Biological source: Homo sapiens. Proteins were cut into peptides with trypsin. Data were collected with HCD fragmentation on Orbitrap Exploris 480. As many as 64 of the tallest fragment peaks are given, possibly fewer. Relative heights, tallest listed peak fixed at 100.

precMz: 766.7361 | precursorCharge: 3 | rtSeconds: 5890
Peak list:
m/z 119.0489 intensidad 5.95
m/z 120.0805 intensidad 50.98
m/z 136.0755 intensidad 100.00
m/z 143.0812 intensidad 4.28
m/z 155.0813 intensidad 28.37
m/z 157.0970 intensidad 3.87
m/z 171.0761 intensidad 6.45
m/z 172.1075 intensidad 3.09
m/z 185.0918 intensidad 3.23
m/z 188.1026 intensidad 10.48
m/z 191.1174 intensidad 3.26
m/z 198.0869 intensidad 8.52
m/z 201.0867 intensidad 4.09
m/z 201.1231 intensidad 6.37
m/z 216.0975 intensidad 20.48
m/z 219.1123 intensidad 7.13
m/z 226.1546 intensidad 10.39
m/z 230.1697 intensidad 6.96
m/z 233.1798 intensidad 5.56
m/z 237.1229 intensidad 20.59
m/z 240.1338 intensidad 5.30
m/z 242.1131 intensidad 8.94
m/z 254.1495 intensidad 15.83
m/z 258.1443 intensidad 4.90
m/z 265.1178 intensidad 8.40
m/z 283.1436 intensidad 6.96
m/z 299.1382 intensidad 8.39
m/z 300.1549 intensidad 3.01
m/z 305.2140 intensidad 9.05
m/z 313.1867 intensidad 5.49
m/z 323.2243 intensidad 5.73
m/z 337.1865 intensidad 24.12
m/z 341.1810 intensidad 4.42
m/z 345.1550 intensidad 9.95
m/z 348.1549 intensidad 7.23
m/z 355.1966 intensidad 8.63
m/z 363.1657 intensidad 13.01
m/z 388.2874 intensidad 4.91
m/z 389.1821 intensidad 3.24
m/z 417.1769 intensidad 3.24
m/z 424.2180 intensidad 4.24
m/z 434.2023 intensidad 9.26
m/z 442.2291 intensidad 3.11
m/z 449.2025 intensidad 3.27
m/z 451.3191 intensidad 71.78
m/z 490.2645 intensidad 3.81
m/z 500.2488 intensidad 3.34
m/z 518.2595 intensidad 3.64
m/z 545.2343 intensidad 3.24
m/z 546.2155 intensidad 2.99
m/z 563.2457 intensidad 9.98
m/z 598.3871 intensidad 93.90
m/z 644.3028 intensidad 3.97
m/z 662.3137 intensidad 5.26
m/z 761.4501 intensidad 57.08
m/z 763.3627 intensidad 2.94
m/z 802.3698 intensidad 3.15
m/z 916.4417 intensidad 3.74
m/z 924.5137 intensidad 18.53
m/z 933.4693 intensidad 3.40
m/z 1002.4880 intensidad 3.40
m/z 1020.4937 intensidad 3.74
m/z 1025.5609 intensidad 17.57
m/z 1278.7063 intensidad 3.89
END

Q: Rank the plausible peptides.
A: NTFAEVTGLSPGVTYYFK(+304.21) (confidence 99%)

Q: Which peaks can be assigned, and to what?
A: immonium Y (136.0755), y2 (598.3871), y1 (451.3191), y3 (761.4501), immonium F (120.0805), int PG (155.0813), int TY-CO (237.1229), b2 (216.0975), y4 (924.5137), y5 (1025.5609), int PGV (254.1495), b3 (363.1657), a2 (188.1026), b5 (563.2457), b3-H2O (345.1550), b4 (434.2023), intact tag (305.2140), int SPG (242.1131), int GLSP (355.1966), b2-H2O (198.0869), int TY (265.1178), int FAE (348.1549), int FA (219.1123), int VT (201.1231), int VTG-H2O (240.1338), b6 (662.3137), int VTG (258.1443), int SPGV (341.1810), int AE (201.0867), b6-H2O (644.3028), y8 (1278.7063), int GV (157.0970), b9-NH3 (916.4417), b10 (1020.4937), int PGVTY (518.2595), b9 (933.4693), b10-H2O (1002.4880), int TFAE (449.2025), int FA-CO (191.1174), b4-NH3 (417.1769), b5-H2O (545.2343), int SP (185.0918), b8-H2O (802.3698), int AEV (300.1549), b5-NH3 (546.2155), b7 (763.3627)

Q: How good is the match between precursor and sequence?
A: The error is -1.7 ppm, given a calculated m/z of 766.7374.